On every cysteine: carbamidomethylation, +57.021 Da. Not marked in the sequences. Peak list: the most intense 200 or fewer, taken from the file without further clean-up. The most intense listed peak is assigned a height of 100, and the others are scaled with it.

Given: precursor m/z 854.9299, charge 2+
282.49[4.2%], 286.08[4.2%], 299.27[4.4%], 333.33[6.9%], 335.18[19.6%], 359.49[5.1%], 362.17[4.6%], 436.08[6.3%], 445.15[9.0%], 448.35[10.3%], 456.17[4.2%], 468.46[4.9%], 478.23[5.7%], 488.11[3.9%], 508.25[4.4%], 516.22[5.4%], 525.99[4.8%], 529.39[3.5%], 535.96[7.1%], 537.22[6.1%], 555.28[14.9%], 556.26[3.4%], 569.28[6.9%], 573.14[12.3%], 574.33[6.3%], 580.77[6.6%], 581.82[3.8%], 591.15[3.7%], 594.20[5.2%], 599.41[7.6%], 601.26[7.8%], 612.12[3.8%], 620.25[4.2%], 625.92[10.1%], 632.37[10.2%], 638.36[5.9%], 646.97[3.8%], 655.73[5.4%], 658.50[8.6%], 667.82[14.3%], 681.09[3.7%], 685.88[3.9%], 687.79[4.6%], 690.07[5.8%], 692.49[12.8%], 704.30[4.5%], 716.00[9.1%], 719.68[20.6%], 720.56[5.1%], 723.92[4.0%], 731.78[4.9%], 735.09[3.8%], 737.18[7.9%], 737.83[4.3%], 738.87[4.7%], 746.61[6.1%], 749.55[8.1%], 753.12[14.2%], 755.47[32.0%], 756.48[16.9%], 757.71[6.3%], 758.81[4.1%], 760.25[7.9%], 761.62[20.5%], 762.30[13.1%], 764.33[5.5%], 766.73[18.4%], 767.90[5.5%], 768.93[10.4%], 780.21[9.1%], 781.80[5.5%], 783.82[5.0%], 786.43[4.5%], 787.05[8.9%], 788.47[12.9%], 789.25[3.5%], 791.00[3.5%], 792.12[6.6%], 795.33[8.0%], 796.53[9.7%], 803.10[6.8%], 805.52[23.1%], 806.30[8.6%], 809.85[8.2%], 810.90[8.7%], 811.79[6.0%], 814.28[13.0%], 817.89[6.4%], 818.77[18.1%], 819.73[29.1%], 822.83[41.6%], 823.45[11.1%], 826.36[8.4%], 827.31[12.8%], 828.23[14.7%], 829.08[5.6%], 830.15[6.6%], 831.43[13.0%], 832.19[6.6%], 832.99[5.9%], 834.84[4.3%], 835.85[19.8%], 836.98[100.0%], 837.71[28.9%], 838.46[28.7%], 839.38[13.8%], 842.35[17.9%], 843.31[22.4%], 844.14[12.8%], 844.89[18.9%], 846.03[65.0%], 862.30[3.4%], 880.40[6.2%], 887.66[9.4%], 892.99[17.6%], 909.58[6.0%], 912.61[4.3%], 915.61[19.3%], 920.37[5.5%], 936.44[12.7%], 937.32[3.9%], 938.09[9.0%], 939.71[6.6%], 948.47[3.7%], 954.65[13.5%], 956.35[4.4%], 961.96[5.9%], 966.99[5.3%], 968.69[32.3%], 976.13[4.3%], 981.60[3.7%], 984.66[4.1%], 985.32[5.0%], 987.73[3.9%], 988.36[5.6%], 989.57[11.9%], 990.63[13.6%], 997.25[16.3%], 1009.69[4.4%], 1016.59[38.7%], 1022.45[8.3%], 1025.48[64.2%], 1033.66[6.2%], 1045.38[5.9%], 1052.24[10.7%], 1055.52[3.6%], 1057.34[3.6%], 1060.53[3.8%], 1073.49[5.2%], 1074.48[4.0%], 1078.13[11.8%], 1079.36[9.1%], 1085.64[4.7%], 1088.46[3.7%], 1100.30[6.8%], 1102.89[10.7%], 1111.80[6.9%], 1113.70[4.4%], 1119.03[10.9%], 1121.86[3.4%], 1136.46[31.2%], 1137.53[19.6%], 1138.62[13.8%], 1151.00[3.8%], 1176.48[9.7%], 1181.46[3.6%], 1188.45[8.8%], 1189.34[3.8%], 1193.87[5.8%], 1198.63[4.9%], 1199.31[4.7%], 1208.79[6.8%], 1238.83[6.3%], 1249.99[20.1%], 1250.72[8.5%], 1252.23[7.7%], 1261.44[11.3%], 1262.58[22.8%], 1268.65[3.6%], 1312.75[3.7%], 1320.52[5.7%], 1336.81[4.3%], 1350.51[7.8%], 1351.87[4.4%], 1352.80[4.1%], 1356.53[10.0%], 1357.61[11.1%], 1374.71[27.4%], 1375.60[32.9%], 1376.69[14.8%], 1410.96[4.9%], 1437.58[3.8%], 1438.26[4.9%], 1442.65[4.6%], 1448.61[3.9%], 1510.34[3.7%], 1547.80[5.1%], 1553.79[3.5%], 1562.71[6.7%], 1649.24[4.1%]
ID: VSGDTIM[Oxidation]M[Oxidation]SPPLISTK
Conf.: 99%
Monoisotopic mass: 1707.8423 Da | Explained intensity: 16% | Cleavages seen: 8 of 15 | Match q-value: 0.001 | Protein match: Uncharacterized protein (KP509_33G063300, A0A8T2QRW4) | Location: 126-141 | Precursor neutral mass: 1707.845 Da
What each peak is: 846.03 parent-H2O++, 755.47 y7, 1136.46 y10, 1374.71 b13, 805.52 y15++, 335.18 y3, 1137.53 y10 iso1, 756.48 y7 iso1, 555.28 b6-H2O, 936.44 b9-H2O, 989.57 y9, 1261.44 b12, 448.35 y4, 658.50 y6, 1562.71 b15, 937.32 b9-H2O iso1, 556.26 b6-H2O iso1

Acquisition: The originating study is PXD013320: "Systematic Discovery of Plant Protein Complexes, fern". Species of origin: Ceratopteris richardii. Conditions of this sample: run type: fraction series; material: frond extract; extract: native extract, size exclusion chromatography. Peptides were produced with trypsin as the protease. The instrument was Orbitrap Fusion. Fragments were measured at unit resolution, so match them within 0.5 m/z.